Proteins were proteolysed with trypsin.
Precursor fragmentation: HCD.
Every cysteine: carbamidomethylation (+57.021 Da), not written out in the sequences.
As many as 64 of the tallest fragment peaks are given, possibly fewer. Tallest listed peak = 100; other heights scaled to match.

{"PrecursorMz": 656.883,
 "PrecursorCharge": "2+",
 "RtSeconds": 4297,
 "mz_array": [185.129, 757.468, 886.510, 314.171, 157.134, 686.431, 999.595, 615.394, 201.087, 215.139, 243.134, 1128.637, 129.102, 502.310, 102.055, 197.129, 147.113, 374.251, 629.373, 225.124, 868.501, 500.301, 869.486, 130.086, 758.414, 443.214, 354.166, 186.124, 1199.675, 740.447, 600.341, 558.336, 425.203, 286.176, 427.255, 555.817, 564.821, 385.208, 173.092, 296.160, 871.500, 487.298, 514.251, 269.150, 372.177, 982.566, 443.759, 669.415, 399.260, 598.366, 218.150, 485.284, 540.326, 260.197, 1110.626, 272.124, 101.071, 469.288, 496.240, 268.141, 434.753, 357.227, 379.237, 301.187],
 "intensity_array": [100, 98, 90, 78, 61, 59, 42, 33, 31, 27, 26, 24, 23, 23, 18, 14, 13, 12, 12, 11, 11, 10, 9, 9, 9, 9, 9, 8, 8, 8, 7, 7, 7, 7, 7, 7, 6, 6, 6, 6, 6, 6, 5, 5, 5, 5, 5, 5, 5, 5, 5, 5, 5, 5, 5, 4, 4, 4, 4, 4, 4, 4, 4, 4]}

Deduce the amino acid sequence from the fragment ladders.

Precursor m/z = 656.883, charge = 2+, neutral mass = 1311.751 Da.

y-ion series, C-terminus onward, starting at 19.018 (water plus a proton):
y1 147.113: +128.095 = K
y2 218.150: +71.037 = A
y3 374.251: +156.101 = R
y4 502.310: +128.059 = Q
y5 615.394: +113.084 = L/I
y6 686.431: +71.037 = A
y7 757.468: +71.037 = A
y8 886.510: +129.042 = E
y9 999.595: +113.085 = L/I
y10 1128.637: +129.042 = E
y11 1199.675: +71.038 = A
What remains between the final y ion and the whole peptide (MH+)? 113.08 = L/I

b series (read from the N-terminus; start 1.007, a proton):
b2 185.129: +184.122 = a gap consistent with A + L/I
b3 314.171: +129.042 = E
b4 427.255: +113.084 = L/I

The assignment is LAELEAALQRAK, and calculation gives its mass as 1311.751 Da. The mass differences alone cannot distinguish L from I.

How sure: confident
Matched peaks:
ion	m/z
Q immonium	101.071
E immonium	102.055
y1-H2O	129.102
y1-NH3	130.086
y1	147.113
a2	157.134
internal AE-CO	173.092
b2	185.129
internal AE	201.087
internal EL-CO	215.139
y2	218.150
internal EL-H2O	225.124
internal EL	243.134
internal EAA	272.124
a3	286.176
b3-H2O	296.160
b3	314.171
internal ELE-H2O	354.166
y3-NH3	357.227
internal ELE	372.177
y3	374.251
y7^2	379.237
internal LEAA	385.208
a4	399.260
b4	427.255
y8-H2O^2	434.753
internal AELE	443.214
y8^2	443.759
internal ALQR	469.288
y4-NH3	485.284
y9^2	500.301
y4	502.310
y10-H2O^2	555.817
y10^2	564.821
y5-NH3	598.366
y11^2	600.341
y5	615.394
y6	686.431
y7-NH3	740.447
y7	757.468
y8-H2O	868.501
y8-NH3	869.486
y8	886.510
y9-NH3	982.566
y9	999.595
y10-H2O	1110.626
y10	1128.637
y11	1199.675